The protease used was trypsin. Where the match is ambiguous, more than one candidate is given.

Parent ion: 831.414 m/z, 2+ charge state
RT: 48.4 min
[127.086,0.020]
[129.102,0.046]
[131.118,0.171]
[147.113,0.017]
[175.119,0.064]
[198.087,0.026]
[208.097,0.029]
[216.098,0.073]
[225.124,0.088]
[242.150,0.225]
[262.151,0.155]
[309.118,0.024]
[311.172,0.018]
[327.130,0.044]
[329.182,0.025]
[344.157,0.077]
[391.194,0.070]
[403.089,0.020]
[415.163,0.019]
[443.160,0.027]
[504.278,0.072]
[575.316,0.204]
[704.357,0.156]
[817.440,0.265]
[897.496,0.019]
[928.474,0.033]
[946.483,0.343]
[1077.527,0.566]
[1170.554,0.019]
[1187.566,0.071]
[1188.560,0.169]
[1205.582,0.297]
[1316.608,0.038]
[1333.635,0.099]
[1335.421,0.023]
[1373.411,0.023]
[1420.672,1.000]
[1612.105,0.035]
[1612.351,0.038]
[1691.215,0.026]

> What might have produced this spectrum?
IQSQQMELEALESR
Confidence in the match: 0.99
Next best: -

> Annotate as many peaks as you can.
1420.672 = y12 | 1077.527 = y9 | 946.483 = y8 | 1205.582 = y10 | 817.440 = y7 | 242.150 = b2 | 575.316 = y5 | 1188.560 = y10-NH3 | 704.357 = y6 | 262.151 = y2 | 1333.635 = y11 | 225.124 = b2-NH3 | 344.157 = internal QSQ | 216.098 = internal QS | 504.278 = y4 | 1187.566 = y10-H2O | 391.194 = y3 | 175.119 = y1 | 1316.608 = y11-NH3 | 928.474 = y8-H2O | 198.087 = internal QS-H2O | 329.182 = b3 | 311.172 = b3-H2O

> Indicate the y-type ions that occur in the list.
y1, y2, y3, y4, y5, y6, y7, y8, y9, y10, y11 and y12.

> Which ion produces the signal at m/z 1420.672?
The annotation at m/z 1420.672 is y12, which stands for the last 12 residues (SQQMELEALESR), charge 1+.